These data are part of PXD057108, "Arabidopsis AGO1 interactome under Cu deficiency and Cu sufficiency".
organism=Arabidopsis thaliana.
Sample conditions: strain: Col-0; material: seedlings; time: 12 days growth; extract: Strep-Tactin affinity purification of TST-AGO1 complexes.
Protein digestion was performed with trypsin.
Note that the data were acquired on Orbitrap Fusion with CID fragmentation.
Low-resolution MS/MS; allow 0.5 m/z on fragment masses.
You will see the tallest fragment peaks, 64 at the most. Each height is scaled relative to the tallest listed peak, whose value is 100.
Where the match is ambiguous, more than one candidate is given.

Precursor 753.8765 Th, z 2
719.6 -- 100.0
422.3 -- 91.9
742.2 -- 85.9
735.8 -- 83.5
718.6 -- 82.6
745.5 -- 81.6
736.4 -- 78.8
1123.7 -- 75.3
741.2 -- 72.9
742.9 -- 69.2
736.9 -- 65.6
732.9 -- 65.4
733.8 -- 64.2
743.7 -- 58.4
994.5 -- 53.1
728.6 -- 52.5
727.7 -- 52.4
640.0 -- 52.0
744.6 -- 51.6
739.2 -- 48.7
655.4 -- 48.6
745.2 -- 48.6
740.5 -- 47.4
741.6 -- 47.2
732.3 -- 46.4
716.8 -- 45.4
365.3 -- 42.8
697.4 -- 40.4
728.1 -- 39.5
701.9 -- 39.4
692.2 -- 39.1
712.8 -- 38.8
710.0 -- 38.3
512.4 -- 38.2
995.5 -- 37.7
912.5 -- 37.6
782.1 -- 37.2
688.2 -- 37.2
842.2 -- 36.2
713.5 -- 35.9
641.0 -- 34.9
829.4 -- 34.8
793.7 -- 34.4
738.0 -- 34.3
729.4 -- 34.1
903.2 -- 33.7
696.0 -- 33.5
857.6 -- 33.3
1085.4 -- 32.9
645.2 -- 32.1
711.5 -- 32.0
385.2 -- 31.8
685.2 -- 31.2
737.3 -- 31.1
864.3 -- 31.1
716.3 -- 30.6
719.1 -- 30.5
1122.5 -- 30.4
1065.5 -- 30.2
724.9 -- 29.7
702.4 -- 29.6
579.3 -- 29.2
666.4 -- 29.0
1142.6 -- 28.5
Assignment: [Acetyl]-ATAVGGGSDVEVGFAK [90%]
Protein: FHA domain-containing protein FHA2 (FHA2, Q9SFV2) | Protein positions: 2-17 | Protein's organism: Arabidopsis thaliana | Observed mass: 1505.738 Da
Fragment assignments:
719.6 -- 100.0 "unassigned"
422.3 -- 91.9 "y4"
742.2 -- 85.9 "unassigned"
735.8 -- 83.5 "unassigned"
718.6 -- 82.6 "unassigned"
745.5 -- 81.6 "unassigned"
736.4 -- 78.8 "unassigned"
1123.7 -- 75.3 "unassigned"
741.2 -- 72.9 "unassigned"
742.9 -- 69.2 "unassigned"
736.9 -- 65.6 "unassigned"
732.9 -- 65.4 "unassigned"
733.8 -- 64.2 "unassigned"
743.7 -- 58.4 "unassigned"
994.5 -- 53.1 "unassigned"
728.6 -- 52.5 "unassigned"
727.7 -- 52.4 "unassigned"
640.0 -- 52.0 "unassigned"
744.6 -- 51.6 "unassigned"
739.2 -- 48.7 "unassigned"
655.4 -- 48.6 "unassigned"
745.2 -- 48.6 "prec-H2O++"
740.5 -- 47.4 "unassigned"
741.6 -- 47.2 "unassigned"
732.3 -- 46.4 "unassigned"
716.8 -- 45.4 "unassigned"
365.3 -- 42.8 "y3"
697.4 -- 40.4 "unassigned"
728.1 -- 39.5 "unassigned"
701.9 -- 39.4 "unassigned"
692.2 -- 39.1 "unassigned"
712.8 -- 38.8 "unassigned"
710.0 -- 38.3 "unassigned"
512.4 -- 38.2 "unassigned"
995.5 -- 37.7 "unassigned"
912.5 -- 37.6 "unassigned"
782.1 -- 37.2 "unassigned"
688.2 -- 37.2 "unassigned"
842.2 -- 36.2 "unassigned"
713.5 -- 35.9 "unassigned"
641.0 -- 34.9 "unassigned"
829.4 -- 34.8 "unassigned"
793.7 -- 34.4 "unassigned"
738.0 -- 34.3 "unassigned"
729.4 -- 34.1 "unassigned"
903.2 -- 33.7 "unassigned"
696.0 -- 33.5 "unassigned"
857.6 -- 33.3 "unassigned"
1085.4 -- 32.9 "b12"
645.2 -- 32.1 "unassigned"
711.5 -- 32.0 "unassigned"
385.2 -- 31.8 "b4"
685.2 -- 31.2 "unassigned"
737.3 -- 31.1 "unassigned"
864.3 -- 31.1 "y8"
716.3 -- 30.6 "unassigned"
719.1 -- 30.5 "unassigned"
1122.5 -- 30.4 "y12"
1065.5 -- 30.2 "y11"
724.9 -- 29.7 "unassigned"
702.4 -- 29.6 "unassigned"
579.3 -- 29.2 "unassigned"
666.4 -- 29.0 "unassigned"
1142.6 -- 28.5 "b13"